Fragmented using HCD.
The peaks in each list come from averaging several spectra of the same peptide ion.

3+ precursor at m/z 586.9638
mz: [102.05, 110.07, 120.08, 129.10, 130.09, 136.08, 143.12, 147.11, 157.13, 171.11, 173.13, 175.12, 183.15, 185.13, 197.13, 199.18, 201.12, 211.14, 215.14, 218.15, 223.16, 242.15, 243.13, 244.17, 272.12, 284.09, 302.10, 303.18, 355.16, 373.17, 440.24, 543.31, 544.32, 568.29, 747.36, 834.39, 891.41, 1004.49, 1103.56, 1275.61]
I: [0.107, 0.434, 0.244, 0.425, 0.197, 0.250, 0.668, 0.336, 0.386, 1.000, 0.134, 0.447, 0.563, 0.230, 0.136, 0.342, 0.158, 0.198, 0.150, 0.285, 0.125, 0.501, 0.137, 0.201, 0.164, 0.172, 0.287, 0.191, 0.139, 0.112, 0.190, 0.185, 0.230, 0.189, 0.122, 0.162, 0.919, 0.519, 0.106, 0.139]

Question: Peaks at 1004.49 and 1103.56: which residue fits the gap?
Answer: Observed difference: 99.07. Matching residue: valine (V). Residue mass: 99.07.

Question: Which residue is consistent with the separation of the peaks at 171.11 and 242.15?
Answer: gap=71.04; residue=alanine (A); residue mass=71.04

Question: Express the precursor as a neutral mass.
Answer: (m/z − 1.00728) × 3 = 1757.870 Da.

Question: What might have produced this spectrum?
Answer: VAALEGDVLGSY[+15.9949]QHGAR
Conf.: firm, 99%

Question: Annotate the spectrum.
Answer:
175.12 → y1
303.18 → y3
440.24 → y4
568.29 → y5
747.36 → y6
834.39 → y7
891.41 → y8
1004.49 → y9
1103.56 → y10
1275.61 → y12
171.11 → b2
242.15 → b3
143.12 → a2
157.13 → AL-CO internal
185.13 → AL internal
215.14 → LE-CO internal
243.13 → LE internal
272.12 → GDV internal
284.09 → EGD-H2O internal
302.10 → EGD internal
102.05 → E immonium
110.07 → H immonium
136.08 → Y immonium

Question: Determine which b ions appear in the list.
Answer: b2 and b3.